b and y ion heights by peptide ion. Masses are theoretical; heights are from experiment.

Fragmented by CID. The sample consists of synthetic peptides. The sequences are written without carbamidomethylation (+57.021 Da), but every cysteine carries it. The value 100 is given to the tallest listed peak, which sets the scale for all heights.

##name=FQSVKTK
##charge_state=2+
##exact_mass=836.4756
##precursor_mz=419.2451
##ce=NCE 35
#mass | Rel. Int. | ion
147.113 | 2.00 | y1
248.160 | 6.00 | y2
276.134 | 38.99 | b2
346.192 | 6.00 | b6(2+)
363.166 | 3.00 | b3
376.255 | 4.00 | y3
475.324 | 8.00 | y4
562.356 | 100.00 | y5
590.330 | 1.00 | b5
690.414 | 5.00 | y6
691.377 | 5.00 | b6

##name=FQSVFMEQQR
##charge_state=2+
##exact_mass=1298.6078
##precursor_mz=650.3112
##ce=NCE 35
#mass | Rel. Int. | ion
276.134 | 31.01 | b2
303.178 | 5.00 | y2
346.163 | 4.00 | y5(2+)
363.166 | 7.00 | b3
419.697 | 3.00 | y6(2+)
431.236 | 16.00 | y3
462.235 | 5.00 | b4
512.748 | 5.00 | y8(2+)
560.279 | 24.00 | y4
576.777 | 7.00 | y9(2+)
609.303 | 8.00 | b5
691.319 | 33.01 | y5
740.344 | 10.00 | b6
838.388 | 83.01 | y6
869.386 | 7.00 | b7
937.456 | 21.00 | y7
997.445 | 4.00 | b8
1024.488 | 100.00 | y8
1125.503 | 5.00 | b9
1152.547 | 1.00 | y9

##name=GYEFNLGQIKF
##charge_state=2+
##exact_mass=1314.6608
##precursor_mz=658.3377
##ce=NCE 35
#mass | Rel. Int. | ion
221.092 | 11.00 | b2
294.181 | 52.98 | y2
350.135 | 12.00 | b3
407.265 | 20.00 | y3
410.240 | 2.00 | y7(2+)
483.774 | 2.00 | y8(2+)
497.203 | 12.00 | b4
535.324 | 11.00 | y4
548.295 | 18.99 | y9(2+)
575.798 | 39.99 | b10(2+)
592.345 | 54.00 | y5
611.246 | 16.00 | b5
629.827 | 12.00 | y10(2+)
705.429 | 21.00 | y6
724.330 | 37.99 | b6
781.352 | 4.00 | b7
819.472 | 29.00 | y7
909.410 | 17.00 | b8
966.541 | 48.00 | y8
1022.494 | 100.00 | b9
1095.583 | 17.00 | y9
1150.589 | 18.01 | b10

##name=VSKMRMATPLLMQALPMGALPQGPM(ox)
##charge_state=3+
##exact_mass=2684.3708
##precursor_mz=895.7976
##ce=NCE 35
#mass | Rel. Int. | ion
263.106 | 3.00 | y2
320.127 | 6.00 | y3
453.238 | 2.00 | b8(2+)
545.239 | 36.01 | y5
558.307 | 2.00 | b10(2+)
602.344 | 1.00 | b5
614.849 | 11.00 | b11(2+)
658.323 | 5.00 | y6
680.369 | 16.00 | b12(2+)
729.360 | 1.00 | y7
733.385 | 1.00 | b6
744.398 | 12.00 | b13(2+)
779.917 | 21.00 | b14(2+)
786.381 | 3.00 | y8
804.422 | 5.00 | b7
836.459 | 72.02 | b15(2+)
905.470 | 4.00 | b8
950.506 | 6.00 | b17(2+)
979.016 | 4.00 | b18(2+)
1014.475 | 56.01 | y10
1071.077 | 100.00 | b20(2+)
1119.603 | 2.00 | b21(2+)
1120.575 | 2.00 | y21(2+)
1127.559 | 8.00 | y11
1183.633 | 38.99 | b22(2+)
1186.095 | 2.00 | y22(2+)
1198.596 | 5.00 | y12
1212.143 | 34.01 | b23(2+)
1228.690 | 2.00 | b11
1326.654 | 7.00 | y13
1359.731 | 1.00 | b12
1457.695 | 4.00 | y14

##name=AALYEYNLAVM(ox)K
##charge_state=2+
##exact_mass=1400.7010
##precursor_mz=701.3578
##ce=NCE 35
#mass | Rel. Int. | ion
256.166 | 16.00 | b3
294.148 | 24.00 | y2
393.217 | 42.99 | y3
419.229 | 13.00 | b4
464.254 | 73.00 | y4
548.271 | 28.00 | b5
573.779 | 30.00 | y9(2+)
577.338 | 25.00 | y5
630.321 | 68.02 | y10(2+)
665.839 | 10.00 | y11(2+)
691.381 | 46.00 | y6
711.335 | 11.00 | b6
825.378 | 11.00 | b7
854.444 | 99.02 | y7
938.462 | 43.99 | b8
983.487 | 100.00 | y8
1009.499 | 37.99 | b9
1108.567 | 31.01 | b10
1146.550 | 75.98 | y9
1255.603 | 16.00 | b11
1259.634 | 5.00 | y10

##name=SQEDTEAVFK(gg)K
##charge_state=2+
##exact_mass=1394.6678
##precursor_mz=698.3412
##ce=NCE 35
#mass | Rel. Int. | ion
216.098 | 13.00 | b2
345.140 | 11.00 | b3
389.251 | 25.00 | y2
460.167 | 11.00 | b4
526.275 | 4.00 | y8(2+)
536.319 | 100.00 | y3
561.215 | 9.00 | b5
590.796 | 13.00 | y9(2+)
635.388 | 37.01 | y4
654.825 | 6.00 | y10(2+)
690.258 | 24.00 | b6
706.425 | 32.01 | y5
761.295 | 13.00 | b7
835.467 | 27.00 | y6
860.363 | 27.00 | b8
936.515 | 27.00 | y7
1007.432 | 7.00 | b9
1051.542 | 38.99 | y8
1180.584 | 56.98 | y9
1249.570 | 18.01 | b10